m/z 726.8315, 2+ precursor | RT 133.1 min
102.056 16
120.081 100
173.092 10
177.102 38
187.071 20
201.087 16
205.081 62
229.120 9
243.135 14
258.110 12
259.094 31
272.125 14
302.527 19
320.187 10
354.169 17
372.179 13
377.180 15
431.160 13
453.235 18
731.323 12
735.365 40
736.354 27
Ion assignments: 205.081 (y2) | 259.094 (b2) | 372.179 (b3) | 731.323 (b6) | 187.071 (y2-H2O) | 354.169 (b3-H2O) | 453.235 (b4-H2O) | 102.056 (a1) | 173.092 (AE-CO internal) | 201.087 (AE internal) | 229.120 (VE internal) | 243.135 (EL internal) | 258.110 (AEG internal) | 120.081 (imm F)
Best candidate: EELVEMIAEGFDA, probability 0.90
Modified residues: none; Elemental formula: C63H97N13O24S; Monoisotopic mass: 1451.6490 Da; Precursor mass error: -0.4 ppm; Backbone bonds with an ion: 4 of 12; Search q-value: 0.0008; Measured neutral mass: 1451.648 Da; Stretches of unproven order: V4-M6, I7-F11, D12-A13

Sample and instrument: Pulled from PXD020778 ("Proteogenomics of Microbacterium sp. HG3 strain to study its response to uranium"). The sample derives from Microbacterium sp. Sample conditions: strain: HG3. Digestion: trypsin. The experiment used Q Exactive HF as its mass spectrometer.